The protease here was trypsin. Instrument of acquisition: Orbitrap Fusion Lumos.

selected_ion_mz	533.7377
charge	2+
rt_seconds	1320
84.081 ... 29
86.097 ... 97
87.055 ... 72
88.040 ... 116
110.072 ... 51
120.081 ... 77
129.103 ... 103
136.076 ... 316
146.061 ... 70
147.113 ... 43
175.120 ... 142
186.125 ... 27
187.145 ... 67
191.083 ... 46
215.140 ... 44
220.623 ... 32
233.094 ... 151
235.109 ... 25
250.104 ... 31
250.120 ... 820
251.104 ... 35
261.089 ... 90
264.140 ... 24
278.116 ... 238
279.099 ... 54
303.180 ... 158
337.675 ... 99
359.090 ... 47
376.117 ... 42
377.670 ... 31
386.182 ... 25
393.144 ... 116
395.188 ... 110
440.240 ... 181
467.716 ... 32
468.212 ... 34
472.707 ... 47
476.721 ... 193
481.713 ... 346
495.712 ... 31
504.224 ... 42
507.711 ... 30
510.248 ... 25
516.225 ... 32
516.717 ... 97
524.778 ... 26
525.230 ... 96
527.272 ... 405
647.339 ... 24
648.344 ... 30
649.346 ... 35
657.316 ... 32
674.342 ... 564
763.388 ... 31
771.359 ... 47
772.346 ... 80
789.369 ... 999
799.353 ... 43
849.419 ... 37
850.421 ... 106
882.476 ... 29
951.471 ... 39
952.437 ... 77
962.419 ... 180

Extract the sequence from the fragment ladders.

The precursor ion at m/z 533.7377 carries charge 2+, so its neutral mass is 1065.461 Da.

y ions in order from the C-terminus, measured from water plus a proton (19.018):
y1 175.120: +156.102 = R
y2 303.180: +128.060 = Q
y3 440.240: +137.060 = H
y4 527.272: +87.032 = S
y5 674.342: +147.070 = F
y6 789.369: +115.027 = D
y7 952.437: +163.068 = Y
Mass difference, last y ion to MH+: 114.03 = N

Start at 1.007 (a proton) and follow the b series from the N-terminus:
b2 278.116: +277.109 = perhaps N + Y (order unknown)
b3 393.144: +115.028 = D

It matches NYDFSHQR, which is 1065.463 Da by calculation.

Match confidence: 0.99
Marked peaks:
m/z 87.06: a1
m/z 88.04: immonium D
m/z 110.07: immonium H
m/z 120.08: immonium F
m/z 136.08: immonium Y
m/z 175.12: y1
m/z 235.11: internal-FS
m/z 250.12: a2
m/z 251.10: internal-YD-CO
m/z 261.09: b2-NH3
m/z 264.14: y4²⁺
m/z 278.12: b2
m/z 279.10: internal-YD
m/z 303.18: y2
m/z 337.68: y5²⁺
m/z 376.12: b3-NH3
m/z 386.18: y6-H2O²⁺
m/z 393.14: b3
m/z 395.19: y6²⁺
m/z 440.24: y3
m/z 467.72: y7-H2O²⁺
m/z 468.21: y7-NH3²⁺
m/z 476.72: y7²⁺
m/z 510.25: y4-NH3
m/z 525.23: p-NH3²⁺
m/z 527.27: y4
m/z 657.32: y5-NH3
m/z 674.34: y5
m/z 771.36: y6-H2O
m/z 772.35: y6-NH3
m/z 789.37: y6
m/z 952.44: y7